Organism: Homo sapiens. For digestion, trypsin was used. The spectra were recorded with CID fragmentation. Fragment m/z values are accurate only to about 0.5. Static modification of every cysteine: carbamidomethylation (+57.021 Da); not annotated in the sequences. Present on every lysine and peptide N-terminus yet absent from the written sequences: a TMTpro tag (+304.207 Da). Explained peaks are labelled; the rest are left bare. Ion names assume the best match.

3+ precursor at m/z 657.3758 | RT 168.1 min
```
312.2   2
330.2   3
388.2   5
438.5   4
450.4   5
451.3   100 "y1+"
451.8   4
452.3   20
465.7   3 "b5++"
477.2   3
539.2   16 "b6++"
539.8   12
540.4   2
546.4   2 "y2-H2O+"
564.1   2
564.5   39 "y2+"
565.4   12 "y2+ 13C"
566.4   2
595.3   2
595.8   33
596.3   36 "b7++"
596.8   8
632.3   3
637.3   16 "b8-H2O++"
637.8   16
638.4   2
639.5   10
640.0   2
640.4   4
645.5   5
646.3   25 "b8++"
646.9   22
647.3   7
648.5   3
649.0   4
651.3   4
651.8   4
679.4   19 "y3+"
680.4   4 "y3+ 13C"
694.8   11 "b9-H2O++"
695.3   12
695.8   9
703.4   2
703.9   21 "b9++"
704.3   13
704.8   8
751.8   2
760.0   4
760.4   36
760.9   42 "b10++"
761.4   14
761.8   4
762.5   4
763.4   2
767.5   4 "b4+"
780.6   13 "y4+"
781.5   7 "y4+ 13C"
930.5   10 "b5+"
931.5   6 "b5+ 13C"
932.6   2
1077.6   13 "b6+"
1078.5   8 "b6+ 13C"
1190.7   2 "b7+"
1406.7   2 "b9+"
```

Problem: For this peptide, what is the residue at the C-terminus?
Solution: Residue: lysine (K).

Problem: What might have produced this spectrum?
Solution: SLFDYFLTDLK
Confidence: firm, 99%

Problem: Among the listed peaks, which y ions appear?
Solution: y1, y2, y3 and y4.